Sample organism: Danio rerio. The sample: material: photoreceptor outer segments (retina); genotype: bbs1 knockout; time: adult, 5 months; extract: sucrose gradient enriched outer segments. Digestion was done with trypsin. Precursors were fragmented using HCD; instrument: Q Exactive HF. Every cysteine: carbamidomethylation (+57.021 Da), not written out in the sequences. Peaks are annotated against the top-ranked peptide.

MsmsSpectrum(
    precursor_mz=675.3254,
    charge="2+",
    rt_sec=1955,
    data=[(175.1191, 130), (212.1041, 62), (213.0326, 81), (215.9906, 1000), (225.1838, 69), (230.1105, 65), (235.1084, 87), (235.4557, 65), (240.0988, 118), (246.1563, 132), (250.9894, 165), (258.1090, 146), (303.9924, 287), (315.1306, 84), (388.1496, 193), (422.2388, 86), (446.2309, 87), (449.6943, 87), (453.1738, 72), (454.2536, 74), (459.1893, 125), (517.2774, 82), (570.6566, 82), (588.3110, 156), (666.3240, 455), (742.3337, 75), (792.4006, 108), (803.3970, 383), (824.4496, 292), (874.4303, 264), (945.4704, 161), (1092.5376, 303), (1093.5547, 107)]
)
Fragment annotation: y1 at 175.1191; y2 at 246.1563; y4 at 446.2309; y5 at 517.2774; y6 at 588.3110; y8 at 803.3970; y9 at 874.4303; y10 at 945.4704; y11 at 1092.5376; b2 at 258.1090; b2-H2O at 240.0988; b3-NH3 at 388.1496; b4-NH3 at 459.1893; a2 at 230.1105; p-H2O^2+ at 666.3240
Ranked matches:
* QEFAASQAAAEAR [99%]
Formula: C56H88N18O21 | Matched intensity: 49% | Backbone bonds with an ion: 9 of 12 | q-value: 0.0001 | Protein: Mitochondrial import inner membrane translocase subunit tim16 (pam16, Q6PBL0) | Species: Danio rerio | Precursor neutral mass: 1348.636 Da